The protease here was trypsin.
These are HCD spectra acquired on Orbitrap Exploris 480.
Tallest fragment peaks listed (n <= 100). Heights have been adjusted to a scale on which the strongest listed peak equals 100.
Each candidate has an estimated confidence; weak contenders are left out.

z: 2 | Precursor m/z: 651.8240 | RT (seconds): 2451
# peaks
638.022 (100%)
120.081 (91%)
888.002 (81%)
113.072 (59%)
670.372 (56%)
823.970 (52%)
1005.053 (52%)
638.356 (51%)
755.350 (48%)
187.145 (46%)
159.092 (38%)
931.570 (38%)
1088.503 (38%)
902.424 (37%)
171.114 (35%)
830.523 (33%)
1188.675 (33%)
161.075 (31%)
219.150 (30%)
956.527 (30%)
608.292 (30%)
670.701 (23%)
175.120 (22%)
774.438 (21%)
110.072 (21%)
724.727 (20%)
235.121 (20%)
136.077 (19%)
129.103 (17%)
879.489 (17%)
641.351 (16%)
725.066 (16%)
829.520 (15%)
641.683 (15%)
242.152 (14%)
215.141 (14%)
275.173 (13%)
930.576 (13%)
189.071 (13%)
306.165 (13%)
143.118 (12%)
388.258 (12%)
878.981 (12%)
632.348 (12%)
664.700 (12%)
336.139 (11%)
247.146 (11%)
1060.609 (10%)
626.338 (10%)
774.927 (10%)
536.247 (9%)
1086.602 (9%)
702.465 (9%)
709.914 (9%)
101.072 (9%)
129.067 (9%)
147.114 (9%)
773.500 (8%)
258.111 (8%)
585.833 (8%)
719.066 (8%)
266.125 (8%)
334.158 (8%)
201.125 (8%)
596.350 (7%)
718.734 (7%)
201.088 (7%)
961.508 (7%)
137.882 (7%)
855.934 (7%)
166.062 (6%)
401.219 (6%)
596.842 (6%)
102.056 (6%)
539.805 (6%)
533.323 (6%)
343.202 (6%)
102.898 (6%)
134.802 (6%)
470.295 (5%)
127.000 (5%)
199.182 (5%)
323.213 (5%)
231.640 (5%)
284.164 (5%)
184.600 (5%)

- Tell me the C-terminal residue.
  R = arginine.

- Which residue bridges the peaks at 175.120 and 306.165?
  Spacing 131.045 -> methionine (M), residue mass 131.040.

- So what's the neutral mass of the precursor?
  M = (m/z − 1.00728) × 2 = 1301.633 Da.

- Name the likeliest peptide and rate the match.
  TIWFFGGSTMR, 0.99

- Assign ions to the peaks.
  120.081 F immonium, 755.350 y7, 187.145 a2, 159.092 W immonium, 1088.503 y9, 902.424 y8, 608.292 y6, 175.120 y1, 215.141 b2, 306.165 y2, 536.247 y9-17^2, 401.219 b3
Probably co-isolated: IGAETGASILLGAK (2+, m/z 650.88): 147.114 y1, 171.114 b2, 242.152 b3, 275.173 y3, 388.258 y4, 829.520 y9